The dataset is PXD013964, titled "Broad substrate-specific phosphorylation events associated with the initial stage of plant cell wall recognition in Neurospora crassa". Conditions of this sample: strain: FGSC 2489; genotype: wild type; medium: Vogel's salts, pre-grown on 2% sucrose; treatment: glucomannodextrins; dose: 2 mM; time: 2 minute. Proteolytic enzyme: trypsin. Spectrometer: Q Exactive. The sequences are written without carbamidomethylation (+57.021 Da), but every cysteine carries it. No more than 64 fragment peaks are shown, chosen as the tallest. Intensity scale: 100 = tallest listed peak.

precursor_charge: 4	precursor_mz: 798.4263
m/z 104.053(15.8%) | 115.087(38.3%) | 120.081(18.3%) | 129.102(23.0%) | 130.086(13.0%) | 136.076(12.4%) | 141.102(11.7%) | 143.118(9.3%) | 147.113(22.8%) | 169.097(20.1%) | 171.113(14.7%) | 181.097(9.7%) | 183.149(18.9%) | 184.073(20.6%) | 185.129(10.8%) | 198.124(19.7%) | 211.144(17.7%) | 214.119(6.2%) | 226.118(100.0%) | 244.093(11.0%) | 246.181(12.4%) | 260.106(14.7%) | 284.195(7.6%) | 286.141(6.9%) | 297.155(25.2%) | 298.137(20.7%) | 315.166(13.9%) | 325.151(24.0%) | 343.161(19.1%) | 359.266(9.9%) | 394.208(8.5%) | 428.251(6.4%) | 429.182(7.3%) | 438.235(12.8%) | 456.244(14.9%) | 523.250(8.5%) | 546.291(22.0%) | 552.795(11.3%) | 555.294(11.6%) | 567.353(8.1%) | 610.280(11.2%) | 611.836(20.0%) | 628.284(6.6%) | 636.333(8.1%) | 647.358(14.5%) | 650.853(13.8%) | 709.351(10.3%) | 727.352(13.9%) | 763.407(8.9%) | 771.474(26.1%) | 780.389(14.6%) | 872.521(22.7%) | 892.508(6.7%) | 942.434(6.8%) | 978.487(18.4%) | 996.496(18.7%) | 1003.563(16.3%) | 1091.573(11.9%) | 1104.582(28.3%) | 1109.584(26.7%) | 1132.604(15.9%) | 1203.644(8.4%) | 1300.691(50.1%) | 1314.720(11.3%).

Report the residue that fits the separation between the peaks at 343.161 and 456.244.
The step is 113.083; leucine or isoleucine (L/I) has residue mass 113.084 and matches it.

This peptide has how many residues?
32 residues.

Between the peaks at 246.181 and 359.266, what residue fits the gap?
Delta = 113.085; match: leucine or isoleucine (L/I) (residue mass 113.084).

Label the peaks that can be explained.
y1: 147.113
y2: 246.181
y3: 359.266
y7: 771.474
y8: 872.521
y9: 1003.563
y10: 1132.604
y11: 1203.644
y12: 1300.691
y12^2: 650.853
y14^2: 763.407
b3: 244.093
b4: 343.161
b5: 456.244
b11: 996.496
b12: 1109.584
y1-18: 129.102
y1-17: 130.086
y8-17^2: 428.251
b4-18: 325.151
b5-18: 438.235
b7-18: 610.280
b8-18: 709.351
b9-18: 780.389
b11-18: 978.487
b12-18: 1091.573
a4: 315.166
AP-28 internal: 141.102
LG-28 internal: 143.118
AP internal: 169.097
LG internal: 171.113
LP-28 internal: 183.149
LA internal: 185.129
PQ-28 internal: 198.124
LP internal: 211.144
GGV internal: 214.119
PQ internal: 226.118
AMG internal: 260.106
LGD internal: 286.141
QPA internal: 297.155
PQPA internal: 394.208
PAEM internal: 429.182
PQPAE internal: 523.250
PTILAA internal: 567.353
immonium M: 104.053

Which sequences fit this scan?
EGGVLGDVAPTILAAMGLPQPAEMTGQNLLVK 0.99

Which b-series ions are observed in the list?
b3, b4, b5, b11 and b12.

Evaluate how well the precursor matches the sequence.
The theoretical m/z is 798.4267, which gives an error of -0.5 ppm.

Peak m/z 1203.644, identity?
At m/z 1203.644: y11, corresponding to the last 11 residues (AEMTGQNLLVK), charge 1+.

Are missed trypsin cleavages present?
There are none.